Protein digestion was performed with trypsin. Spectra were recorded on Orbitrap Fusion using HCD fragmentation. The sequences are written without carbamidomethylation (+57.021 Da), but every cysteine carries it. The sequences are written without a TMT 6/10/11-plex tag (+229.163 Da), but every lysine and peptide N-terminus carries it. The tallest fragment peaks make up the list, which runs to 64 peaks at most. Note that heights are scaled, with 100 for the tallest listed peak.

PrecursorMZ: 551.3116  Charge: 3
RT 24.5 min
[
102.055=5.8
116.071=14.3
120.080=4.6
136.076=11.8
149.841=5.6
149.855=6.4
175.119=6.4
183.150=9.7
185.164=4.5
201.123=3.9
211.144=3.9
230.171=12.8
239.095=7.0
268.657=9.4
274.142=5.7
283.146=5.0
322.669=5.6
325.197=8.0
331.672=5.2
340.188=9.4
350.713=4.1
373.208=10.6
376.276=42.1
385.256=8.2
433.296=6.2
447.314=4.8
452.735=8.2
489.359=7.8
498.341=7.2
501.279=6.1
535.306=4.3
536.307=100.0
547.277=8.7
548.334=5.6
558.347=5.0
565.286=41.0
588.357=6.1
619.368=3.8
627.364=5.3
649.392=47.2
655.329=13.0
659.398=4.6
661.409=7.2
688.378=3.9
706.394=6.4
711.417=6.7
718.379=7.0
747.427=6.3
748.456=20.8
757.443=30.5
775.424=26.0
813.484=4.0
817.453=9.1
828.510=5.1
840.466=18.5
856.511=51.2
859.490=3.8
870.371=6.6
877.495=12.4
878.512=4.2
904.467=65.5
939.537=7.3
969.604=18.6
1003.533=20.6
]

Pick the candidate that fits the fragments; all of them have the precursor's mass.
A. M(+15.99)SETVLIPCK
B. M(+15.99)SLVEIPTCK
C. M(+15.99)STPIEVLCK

C. Matched b and y ions by option: 3 for A, 3 for B and 11 for C.

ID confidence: high
Fragment matches: [(102.06, "E immonium"), (183.15, "internal-PI-28"), (211.14, "internal-PI"), (230.17, "intact tag"), (268.66, "y2(2+)"), (325.20, "y3(2+)"), (340.19, "internal-PIE"), (376.28, "y1"), (536.31, "y2"), (547.28, "b3-18"), (565.29, "b3"), (649.39, "y3"), (747.43, "a5"), (748.46, "y4"), (775.42, "b5"), (840.47, "b6-64"), (859.49, "y5-18"), (877.50, "y5"), (904.47, "b6"), (939.54, "b7-64"), (1003.53, "b7")]